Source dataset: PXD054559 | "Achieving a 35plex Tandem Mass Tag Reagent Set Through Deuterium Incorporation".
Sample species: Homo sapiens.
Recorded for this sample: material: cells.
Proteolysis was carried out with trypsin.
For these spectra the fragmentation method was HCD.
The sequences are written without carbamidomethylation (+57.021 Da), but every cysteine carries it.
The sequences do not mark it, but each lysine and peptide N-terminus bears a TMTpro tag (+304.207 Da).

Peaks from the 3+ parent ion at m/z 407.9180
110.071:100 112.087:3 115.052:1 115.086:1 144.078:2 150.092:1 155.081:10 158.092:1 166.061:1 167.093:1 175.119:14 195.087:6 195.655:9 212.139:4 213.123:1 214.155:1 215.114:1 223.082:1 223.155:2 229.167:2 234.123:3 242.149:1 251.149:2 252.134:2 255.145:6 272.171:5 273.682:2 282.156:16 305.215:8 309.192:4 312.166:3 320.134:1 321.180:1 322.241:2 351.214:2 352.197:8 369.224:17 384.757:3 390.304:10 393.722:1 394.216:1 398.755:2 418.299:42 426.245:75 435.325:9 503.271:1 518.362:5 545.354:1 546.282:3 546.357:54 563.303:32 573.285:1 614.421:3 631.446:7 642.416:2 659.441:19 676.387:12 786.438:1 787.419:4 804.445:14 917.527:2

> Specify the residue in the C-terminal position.
Arginine, R.

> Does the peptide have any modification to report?
No, none.

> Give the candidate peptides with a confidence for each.
IQLHGPPR - high, 99%

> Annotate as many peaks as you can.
{"immonium H": 110.071, "y4": 426.245, "b2": 546.357, "b1": 418.299, "y5": 563.303, "b3": 659.441, "y3": 369.224, "y5(2+)": 282.156, "y1": 175.119, "y7": 804.445, "y6": 676.387, "a1": 390.304, "int. GP": 155.081, "tag ion": 305.215, "y3-NH3": 352.197, "a3": 631.446, "int. HG": 195.087, "y2-NH3": 255.145, "y2": 272.171, "a2": 518.362, "y7-NH3": 787.419, "y5-NH3": 546.282, "immonium R-NH3": 112.087, "y3-H2O": 351.214, "int. LH": 251.149, "b3-NH3": 642.416, "b4(2+)": 398.755, "int. LH-CO": 223.155, "int. GPP": 252.134, "int. HG-CO": 167.093, "y7-NH3(2+)": 394.216, "y1-NH3": 158.092, "int. QL-CO": 214.155, "int. QL": 242.149}

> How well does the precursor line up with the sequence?
The theoretical m/z is 407.9178, which gives an error of +0.6 ppm.

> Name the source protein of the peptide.
Basigin (BSG, P35613), residues 215 to 222.

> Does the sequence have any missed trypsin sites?
None.

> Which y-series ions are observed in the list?
y1, y2, y3, y4, y5, y6 and y7.